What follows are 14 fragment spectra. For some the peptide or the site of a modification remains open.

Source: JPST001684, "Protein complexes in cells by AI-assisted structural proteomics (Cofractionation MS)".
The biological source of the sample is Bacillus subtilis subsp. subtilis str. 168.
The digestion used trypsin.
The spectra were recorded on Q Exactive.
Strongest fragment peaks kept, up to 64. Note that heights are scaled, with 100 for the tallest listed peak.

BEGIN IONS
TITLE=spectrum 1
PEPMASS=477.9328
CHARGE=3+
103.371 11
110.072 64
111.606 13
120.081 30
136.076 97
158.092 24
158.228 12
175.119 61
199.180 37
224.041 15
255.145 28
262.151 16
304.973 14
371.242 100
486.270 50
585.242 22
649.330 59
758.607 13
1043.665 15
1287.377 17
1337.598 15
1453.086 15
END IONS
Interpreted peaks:
| m/z | ion |
|---|---|
| 175.12 | y1 |
| 371.24 | y3 |
| 486.27 | y4 |
| 649.33 | y5 |
| 158.09 | y1-NH3 |
| 255.15 | y2-NH3 |
| 199.18 | a2 |
| 136.08 | imm(Y) |
What it could be:
1. ILADASVLYDVPR: probable, 90%
Elemental formula: C65H106N16O20 | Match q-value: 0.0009

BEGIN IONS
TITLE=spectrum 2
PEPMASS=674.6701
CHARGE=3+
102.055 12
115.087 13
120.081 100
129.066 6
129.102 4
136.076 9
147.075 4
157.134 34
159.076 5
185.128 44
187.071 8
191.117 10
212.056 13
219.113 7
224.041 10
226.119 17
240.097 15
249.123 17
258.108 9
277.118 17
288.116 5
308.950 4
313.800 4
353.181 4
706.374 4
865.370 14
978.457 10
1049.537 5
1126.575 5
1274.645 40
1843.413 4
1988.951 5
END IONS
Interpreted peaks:
| m/z | ion |
|---|---|
| 1049.54 | y8 |
| 1274.65 | y10 |
| 185.13 | b2 |
| 129.10 | y1-H2O |
| 157.13 | a2 |
| 159.08 | int TG |
| 187.07 | int GE |
| 191.12 | int AF-CO |
| 219.11 | int AF |
| 226.12 | int PQ |
| 249.12 | int FT |
| 277.12 | int FE |
| 288.12 | int ETG |
| 102.06 | imm(E) |
| 120.08 | imm(F) |
| 136.08 | imm(Y) |
What it could be:
1. IAFETGEPQSTYFTFRK: possible, 60%

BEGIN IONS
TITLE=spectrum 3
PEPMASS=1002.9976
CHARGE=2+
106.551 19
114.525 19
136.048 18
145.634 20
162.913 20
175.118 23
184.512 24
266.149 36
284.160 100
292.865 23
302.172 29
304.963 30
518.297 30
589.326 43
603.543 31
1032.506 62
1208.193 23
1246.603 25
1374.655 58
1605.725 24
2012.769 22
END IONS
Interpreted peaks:
| m/z | ion |
|---|---|
| 175.12 | y1 |
| 518.30 | y4 |
| 589.33 | y5 |
| 1032.51 | y8 |
| 1246.60 | y10 |
| 1374.66 | y11 |
| 302.17 | b3 |
| 284.16 | b3-H2O |
What it could be:
1. LSTVTEQDVQEWATIER: probable, 90%
Elemental formula: C86H137N23O32 | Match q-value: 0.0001

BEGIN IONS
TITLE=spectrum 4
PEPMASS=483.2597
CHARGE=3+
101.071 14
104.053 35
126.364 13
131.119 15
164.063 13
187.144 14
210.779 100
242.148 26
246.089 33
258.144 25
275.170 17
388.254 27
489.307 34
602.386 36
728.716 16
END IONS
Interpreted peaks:
| m/z | ion |
|---|---|
| 275.17 | y2 |
| 388.25 | y3 |
| 489.31 | y4 |
| 602.39 | y5 |
| 246.09 | b2 |
| 258.14 | y2-NH3 |
| 242.15 | int IQ |
| 101.07 | imm(Q) |
| 104.05 | imm(M) |
What it could be:
1. MNIQDMILTLQK: probable, 90%
Elemental formula: C62H110N16O19S2 | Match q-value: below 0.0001

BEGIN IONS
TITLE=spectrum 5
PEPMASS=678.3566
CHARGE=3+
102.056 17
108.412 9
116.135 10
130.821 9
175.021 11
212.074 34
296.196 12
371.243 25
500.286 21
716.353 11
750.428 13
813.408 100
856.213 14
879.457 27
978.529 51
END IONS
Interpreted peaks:
| m/z | ion |
|---|---|
| 371.24 | y3 |
| 500.29 | y4 |
| 716.35 | y6 |
| 813.41 | y7 |
| 750.43 | b7 |
| 879.46 | b8 |
| 978.53 | b9 |
| 296.20 | b3-H2O |
| 102.06 | imm(E) |
What it could be:
1. ITVLHADEVIEPTDEPVR: probable, 90%
Elemental formula: C89H145N23O31 | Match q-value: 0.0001

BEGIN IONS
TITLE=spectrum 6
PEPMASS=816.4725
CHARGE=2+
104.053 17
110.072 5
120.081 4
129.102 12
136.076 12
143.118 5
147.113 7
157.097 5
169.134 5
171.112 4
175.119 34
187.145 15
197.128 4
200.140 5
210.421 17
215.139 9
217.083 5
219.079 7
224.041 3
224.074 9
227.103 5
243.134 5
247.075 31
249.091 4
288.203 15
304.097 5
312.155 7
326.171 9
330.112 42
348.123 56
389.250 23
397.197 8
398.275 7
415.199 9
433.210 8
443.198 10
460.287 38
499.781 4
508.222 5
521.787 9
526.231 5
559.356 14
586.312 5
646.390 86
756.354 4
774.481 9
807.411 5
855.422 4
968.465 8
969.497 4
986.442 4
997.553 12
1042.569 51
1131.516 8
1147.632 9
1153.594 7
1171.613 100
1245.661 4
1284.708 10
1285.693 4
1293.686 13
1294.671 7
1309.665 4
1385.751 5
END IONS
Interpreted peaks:
| m/z | ion |
|---|---|
| 147.11 | y1 |
| 1147.63 | y10 |
| 398.28 | b4 |
| 129.10 | y1-H2O |
| 136.08 | imm(Y) |
What it could be:
1. KGVLSPVVDINISYK: possible, 60%

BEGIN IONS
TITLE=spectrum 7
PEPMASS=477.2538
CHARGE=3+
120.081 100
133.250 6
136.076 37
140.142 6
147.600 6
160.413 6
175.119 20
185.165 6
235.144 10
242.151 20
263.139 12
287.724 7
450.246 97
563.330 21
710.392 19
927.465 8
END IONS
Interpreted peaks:
| m/z | ion |
|---|---|
| 175.12 | y1 |
| 450.25 | y4 |
| 563.33 | y5 |
| 710.39 | y6 |
| 242.15 | b3 |
| 235.14 | int VY-CO |
| 263.14 | int VY |
| 120.08 | imm(F) |
| 136.08 | imm(Y) |
What it could be:
1. GAIVYSEFIGAFR: probable, 90%
Elemental formula: C68H100N16O18 | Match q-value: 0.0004

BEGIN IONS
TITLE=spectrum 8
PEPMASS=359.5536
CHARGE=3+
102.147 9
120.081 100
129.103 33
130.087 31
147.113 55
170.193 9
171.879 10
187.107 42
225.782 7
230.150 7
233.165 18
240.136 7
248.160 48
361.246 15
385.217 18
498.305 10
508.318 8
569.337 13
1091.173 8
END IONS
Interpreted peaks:
| m/z | ion |
|---|---|
| 147.11 | y1 |
| 248.16 | y2 |
| 361.25 | y3 |
| 508.32 | y4 |
| 385.22 | b3 |
| 498.31 | b4 |
| 569.34 | b5 |
| 129.10 | y1-H2O |
| 130.09 | y1-NH3 |
| 230.15 | y2-H2O |
| 120.08 | b2-NH3²⁺ |
What it could be:
1. VRELAFLTK: confident, 99%
Elemental formula: C50H85N13O13 | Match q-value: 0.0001

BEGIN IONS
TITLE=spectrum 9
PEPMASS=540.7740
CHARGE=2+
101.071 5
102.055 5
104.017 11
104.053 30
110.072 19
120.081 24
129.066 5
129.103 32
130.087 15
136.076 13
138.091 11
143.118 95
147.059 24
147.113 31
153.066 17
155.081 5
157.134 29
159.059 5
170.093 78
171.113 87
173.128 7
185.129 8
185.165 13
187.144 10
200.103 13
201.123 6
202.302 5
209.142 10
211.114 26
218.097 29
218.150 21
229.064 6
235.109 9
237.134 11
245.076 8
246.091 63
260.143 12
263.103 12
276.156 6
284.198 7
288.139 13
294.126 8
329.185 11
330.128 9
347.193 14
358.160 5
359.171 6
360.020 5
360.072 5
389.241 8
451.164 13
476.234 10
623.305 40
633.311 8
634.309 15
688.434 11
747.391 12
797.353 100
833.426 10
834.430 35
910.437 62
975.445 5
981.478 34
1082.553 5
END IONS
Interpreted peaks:
| m/z | ion |
|---|---|
| 147.11 | y1 |
| 218.15 | y2 |
| 347.19 | y3 |
| 476.23 | y4 |
| 623.31 | y5 |
| 797.35 | y6 |
| 910.44 | y7 |
| 981.48 | y8 |
| 171.11 | b2 |
| 284.20 | b3 |
| 129.10 | y1-H2O |
| 130.09 | y1-NH3 |
| 201.12 | y2-NH3 |
| 329.19 | y3-H2O |
| 143.12 | a2 |
| 157.13 | int AI-CO |
| 185.13 | int AI |
| 260.14 | int IC[+71.0371]-CO |
| 288.14 | int IC[+71.0371] |
| 330.13 | int EEA |
| 451.16 | int C[+71.0371]FE |
| 102.06 | imm(E) |
| 120.08 | imm(F) |
What it could be:
1. VAIC[+71.0371]FEEAK: probable, 90%

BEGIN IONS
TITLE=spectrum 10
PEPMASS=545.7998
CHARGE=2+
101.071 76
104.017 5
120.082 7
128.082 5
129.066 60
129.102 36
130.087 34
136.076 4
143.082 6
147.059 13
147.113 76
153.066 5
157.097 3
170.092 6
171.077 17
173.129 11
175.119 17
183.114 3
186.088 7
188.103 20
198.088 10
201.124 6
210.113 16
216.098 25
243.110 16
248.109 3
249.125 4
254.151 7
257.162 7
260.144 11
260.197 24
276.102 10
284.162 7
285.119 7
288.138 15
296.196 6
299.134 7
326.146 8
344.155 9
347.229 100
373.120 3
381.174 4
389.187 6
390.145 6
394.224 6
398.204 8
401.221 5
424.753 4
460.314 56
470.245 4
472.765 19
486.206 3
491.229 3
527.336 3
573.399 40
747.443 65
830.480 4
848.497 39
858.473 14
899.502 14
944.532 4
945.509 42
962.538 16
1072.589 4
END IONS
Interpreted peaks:
| m/z | ion |
|---|---|
| 147.11 | y1 |
| 260.20 | y2 |
| 347.23 | y3 |
| 460.31 | y4 |
| 573.40 | y5 |
| 747.44 | y6 |
| 848.50 | y7 |
| 424.75 | y7²⁺ |
| 962.54 | y8 |
| 129.07 | b2 |
| 243.11 | b3 |
| 344.16 | b4 |
| 129.10 | y1-H2O |
| 130.09 | y1-NH3 |
| 830.48 | y7-H2O |
| 944.53 | y8-H2O |
| 945.51 | y8-NH3 |
| 472.77 | y8-H2O²⁺ |
| 326.15 | b4-H2O |
| 101.07 | a2 |
| 173.13 | int IS-CO |
| 183.11 | int IS-H2O |
| 186.09 | int AN |
| 188.10 | int NT-CO |
| 198.09 | int NT-H2O |
| 201.12 | int IS |
| 216.10 | int NT |
| 248.11 | int TC[+71.0371]-CO |
| 260.14 | int C[+71.0371]I-CO |
| 276.10 | int TC[+71.0371] |
| 288.14 | int C[+71.0371]I |
| 389.19 | int TC[+71.0371]I |
| 390.15 | int NTC[+71.0371] |
| 401.22 | int C[+71.0371]II |
What it could be:
1. GANTC[+71.0371]IISLK: probable, 90%

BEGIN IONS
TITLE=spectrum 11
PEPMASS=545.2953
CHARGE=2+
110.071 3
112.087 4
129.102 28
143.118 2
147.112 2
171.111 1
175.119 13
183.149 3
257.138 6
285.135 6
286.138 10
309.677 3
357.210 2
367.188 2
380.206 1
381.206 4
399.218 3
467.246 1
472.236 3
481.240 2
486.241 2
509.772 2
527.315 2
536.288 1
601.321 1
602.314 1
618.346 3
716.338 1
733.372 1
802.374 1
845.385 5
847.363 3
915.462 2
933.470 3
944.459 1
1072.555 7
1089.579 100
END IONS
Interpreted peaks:
| m/z | ion |
|---|---|
| 175.12 | y1 |
| 618.35 | y4 |
| 309.68 | y4²⁺ |
| 733.37 | y5 |
| 367.19 | y5²⁺ |
| 481.24 | y7²⁺ |
| 357.21 | b3 |
| 472.24 | b4 |
| 915.46 | b7 |
| 601.32 | y4-NH3 |
| 716.34 | y5-NH3 |
| 845.39 | y6-NH3 |
| 944.46 | y7-NH3 |
| 536.29 | parent-H2O²⁺ |
| 1089.58 | parent |
| 112.09 | imm(R-NH3) |
What it could be:
1. KVEDIC[+71.0371]RR: probable, 90%

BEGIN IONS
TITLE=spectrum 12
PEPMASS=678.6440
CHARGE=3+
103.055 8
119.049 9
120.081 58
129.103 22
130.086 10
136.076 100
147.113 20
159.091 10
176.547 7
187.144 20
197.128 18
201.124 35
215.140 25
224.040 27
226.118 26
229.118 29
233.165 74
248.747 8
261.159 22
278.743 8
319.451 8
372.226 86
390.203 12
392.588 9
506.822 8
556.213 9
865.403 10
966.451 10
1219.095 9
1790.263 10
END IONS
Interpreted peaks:
| m/z | ion |
|---|---|
| 147.11 | y1 |
| 372.23 | y3 |
| 865.40 | y8 |
| 966.45 | y9 |
| 261.16 | b2 |
| 390.20 | b3 |
| 129.10 | y1-H2O |
| 130.09 | y1-NH3 |
| 233.17 | a2 |
| 201.12 | int LD-CO |
| 226.12 | int PQ |
| 229.12 | int LD |
| 120.08 | imm(F) |
| 136.08 | imm(Y) |
What it could be:
1. FIELDDTYATGSSMMPQK: probable, 90%
Elemental formula: C88H136N20O31S2 | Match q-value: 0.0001

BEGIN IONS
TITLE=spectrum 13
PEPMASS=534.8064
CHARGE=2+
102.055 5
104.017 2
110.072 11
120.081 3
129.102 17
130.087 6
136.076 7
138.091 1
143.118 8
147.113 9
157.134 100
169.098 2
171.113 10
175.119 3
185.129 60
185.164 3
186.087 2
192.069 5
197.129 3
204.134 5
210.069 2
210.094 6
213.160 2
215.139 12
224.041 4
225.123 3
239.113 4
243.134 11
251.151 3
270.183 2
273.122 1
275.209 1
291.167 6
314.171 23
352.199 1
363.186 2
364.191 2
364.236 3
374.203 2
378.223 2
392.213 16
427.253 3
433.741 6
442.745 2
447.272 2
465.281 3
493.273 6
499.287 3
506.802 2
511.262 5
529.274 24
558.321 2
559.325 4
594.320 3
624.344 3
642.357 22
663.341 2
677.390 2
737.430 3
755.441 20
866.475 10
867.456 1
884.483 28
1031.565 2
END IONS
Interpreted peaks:
| m/z | ion |
|---|---|
| 147.11 | y1 |
| 204.13 | y2 |
| 291.17 | y3 |
| 392.21 | y4 |
| 529.27 | y5 |
| 642.36 | y6 |
| 755.44 | y7 |
| 378.22 | y7²⁺ |
| 884.48 | y8 |
| 442.75 | y8²⁺ |
| 499.29 | y9²⁺ |
| 185.13 | b2 |
| 314.17 | b3 |
| 427.25 | b4 |
| 129.10 | y1-H2O |
| 130.09 | y1-NH3 |
| 374.20 | y4-H2O |
| 511.26 | y5-H2O |
| 624.34 | y6-H2O |
| 737.43 | y7-H2O |
| 866.48 | y8-H2O |
| 867.46 | y8-NH3 |
| 433.74 | y8-H2O²⁺ |
| 157.13 | a2 |
| 215.14 | int LE-CO |
| 225.12 | int LE-H2O |
| 239.11 | int HT |
| 243.13 | int LE |
| 251.15 | int LH |
| 352.20 | int LHT |
| 364.24 | int ILH |
| 465.28 | int ILHT |
| 102.06 | imm(E) |
| 110.07 | imm(H) |
What it could be:
1. ALEILHTSGK: confident, 99%
Elemental formula: C47H81N13O15 | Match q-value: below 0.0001

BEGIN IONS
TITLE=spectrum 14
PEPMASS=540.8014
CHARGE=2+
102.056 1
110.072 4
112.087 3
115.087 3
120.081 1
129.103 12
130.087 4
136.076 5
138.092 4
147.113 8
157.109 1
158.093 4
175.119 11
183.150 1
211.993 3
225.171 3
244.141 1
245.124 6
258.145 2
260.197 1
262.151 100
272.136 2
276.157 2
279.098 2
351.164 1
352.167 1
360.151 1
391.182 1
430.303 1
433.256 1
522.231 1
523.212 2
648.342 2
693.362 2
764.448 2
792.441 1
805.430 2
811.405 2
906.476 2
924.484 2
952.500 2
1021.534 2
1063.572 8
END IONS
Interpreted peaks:
| m/z | ion |
|---|---|
| 175.12 | y1 |
| 648.34 | y5 |
| 811.41 | y6 |
| 924.48 | y7 |
| 433.26 | b3 |
| 693.36 | b5 |
| 792.44 | b6 |
| 906.48 | b7 |
| 157.11 | y1-H2O |
| 158.09 | y1-NH3 |
| 272.14 | y2-NH3 |
| 112.09 | imm(R-NH3) |
| 136.08 | imm(Y) |
What it could be:
1. RLYPYVNR: confident, 99%
Elemental formula: C50H77N15O12 | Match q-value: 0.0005